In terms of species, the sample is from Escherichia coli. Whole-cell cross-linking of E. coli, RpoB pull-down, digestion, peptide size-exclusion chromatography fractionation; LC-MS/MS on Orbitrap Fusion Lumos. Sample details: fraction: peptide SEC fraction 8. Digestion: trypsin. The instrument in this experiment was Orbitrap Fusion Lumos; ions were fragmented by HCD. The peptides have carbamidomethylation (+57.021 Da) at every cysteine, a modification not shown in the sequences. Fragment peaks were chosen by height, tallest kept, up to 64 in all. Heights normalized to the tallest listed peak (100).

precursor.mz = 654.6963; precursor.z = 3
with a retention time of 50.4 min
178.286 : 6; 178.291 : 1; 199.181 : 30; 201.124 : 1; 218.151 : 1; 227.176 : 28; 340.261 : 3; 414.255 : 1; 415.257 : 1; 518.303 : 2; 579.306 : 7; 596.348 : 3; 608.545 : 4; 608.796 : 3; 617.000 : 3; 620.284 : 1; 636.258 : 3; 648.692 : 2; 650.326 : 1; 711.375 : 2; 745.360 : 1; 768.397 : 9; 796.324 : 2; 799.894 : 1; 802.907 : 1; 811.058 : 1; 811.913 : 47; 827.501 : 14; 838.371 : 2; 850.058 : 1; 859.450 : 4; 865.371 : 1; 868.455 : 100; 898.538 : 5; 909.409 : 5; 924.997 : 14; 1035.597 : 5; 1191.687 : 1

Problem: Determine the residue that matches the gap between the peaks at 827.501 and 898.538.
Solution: Gap of 71.037 observed, consistent with residue mass 71.037 for alanine (A).

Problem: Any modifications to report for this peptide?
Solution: Modifications to report: none.

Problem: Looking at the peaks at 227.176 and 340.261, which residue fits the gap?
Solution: A difference of 113.085 is observed; it matches leucine or isoleucine (L/I), residue mass 113.084.

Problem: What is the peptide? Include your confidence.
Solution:
- ILLSNDDGVHAPGIQTLAK - 0.99

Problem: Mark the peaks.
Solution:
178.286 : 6 [?]; 178.291 : 1 [?]; 199.181 : 30 [a2]; 201.124 : 1 [y2-NH3]; 218.151 : 1 [y2]; 227.176 : 28 [b2]; 340.261 : 3 [b3]; 414.255 : 1 [y8^2]; 415.257 : 1 [y4-NH3]; 518.303 : 2 [y10^2]; 579.306 : 7 [y17^3]; 596.348 : 3 [y12^2]; 608.545 : 4 [?]; 608.796 : 3 [?]; 617.000 : 3 [y18^3]; 620.284 : 1 [?]; 636.258 : 3 [?]; 648.692 : 2 [precursor-H2O^3]; 650.326 : 1 [?]; 711.375 : 2 [y14^2]; 745.360 : 1 [?]; 768.397 : 9 [y15^2]; 796.324 : 2 [?]; 799.894 : 1 [?]; 802.907 : 1 [y16-H2O^2]; 811.058 : 1 [?]; 811.913 : 47 [y16^2]; 827.501 : 14 [y8]; 838.371 : 2 [?]; 850.058 : 1 [?]; 859.450 : 4 [y17-H2O^2]; 865.371 : 1 [?]; 868.455 : 100 [y17^2]; 898.538 : 5 [y9]; 909.409 : 5 [?]; 924.997 : 14 [y18^2]; 1035.597 : 5 [y10]; 1191.687 : 1 [y12]